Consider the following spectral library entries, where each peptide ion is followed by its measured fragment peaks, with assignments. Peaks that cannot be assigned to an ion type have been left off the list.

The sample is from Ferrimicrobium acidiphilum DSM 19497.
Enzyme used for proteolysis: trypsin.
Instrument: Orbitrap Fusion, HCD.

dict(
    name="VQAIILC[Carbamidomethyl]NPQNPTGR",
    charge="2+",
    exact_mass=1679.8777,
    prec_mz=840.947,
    ions={228.135: (271, "b2"), 299.171: (493, "b3"), 313.187: (67, "internal-QAI"), 384.262: (127, "a4"), 412.255: (272, "b4"), 430.240: (350, "y4"), 525.340: (139, "b5"), 544.287: (107, "y5"), 769.396: (496, "y7"), 883.441: (359, "y8"), 1043.469: (752, "y9"), 1156.556: (999, "y10"), 1269.637: (782, "y11"), 1382.727: (225, "y12"), 1453.761: (370, "y13")}
)
Assignment confidence: very high